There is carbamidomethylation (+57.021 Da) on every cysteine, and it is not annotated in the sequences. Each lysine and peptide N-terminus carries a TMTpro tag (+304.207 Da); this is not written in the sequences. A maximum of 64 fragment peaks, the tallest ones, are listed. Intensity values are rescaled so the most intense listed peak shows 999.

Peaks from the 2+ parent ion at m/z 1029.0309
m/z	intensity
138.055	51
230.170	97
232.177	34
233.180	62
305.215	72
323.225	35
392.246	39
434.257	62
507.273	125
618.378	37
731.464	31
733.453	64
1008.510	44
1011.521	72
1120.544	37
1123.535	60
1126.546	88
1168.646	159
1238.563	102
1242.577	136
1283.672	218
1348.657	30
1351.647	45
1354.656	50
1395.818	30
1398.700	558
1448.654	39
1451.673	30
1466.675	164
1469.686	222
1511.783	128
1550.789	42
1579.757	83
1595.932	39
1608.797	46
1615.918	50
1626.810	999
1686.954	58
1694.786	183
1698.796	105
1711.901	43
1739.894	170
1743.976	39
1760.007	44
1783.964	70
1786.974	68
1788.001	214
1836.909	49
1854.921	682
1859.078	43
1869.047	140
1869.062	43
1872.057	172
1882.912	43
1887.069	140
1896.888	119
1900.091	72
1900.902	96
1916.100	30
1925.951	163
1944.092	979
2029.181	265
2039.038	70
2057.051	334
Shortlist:
1) SDNKDDDIDIDAI, confident, 99%
Elemental formula: C74[13C]14H143N17[15N]4O34 | Calculated monoisotopic mass: 2056.0457 Da | Bonds covered: 10 of 12 | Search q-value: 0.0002 | Neutral mass: 2056.047 Da | Order not shown by the fragments: N3-D5
What each peak is:
intact tag: 305.215
b1: 392.246
b2: 507.273
b5: 1168.646
b6: 1283.672
b7: 1398.700
b8: 1511.783
y11: 1550.789
b9-H2O: 1608.797
b9: 1626.810
a10: 1711.901
b10: 1739.894
b11-H2O: 1836.909
b11: 1854.921
b12: 1925.951
p: 2057.051

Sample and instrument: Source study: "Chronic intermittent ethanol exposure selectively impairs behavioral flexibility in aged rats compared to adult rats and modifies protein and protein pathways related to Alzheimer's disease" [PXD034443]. The sample was prepared from Rattus norvegicus. Experimental condition: material: hippocampus; time: aged (70 weeks old at start); tmt mix: ethanol gavage and water gavage rats; fraction: 8. Protease for the digest: trypsin. Spectra were acquired on Q Exactive HF.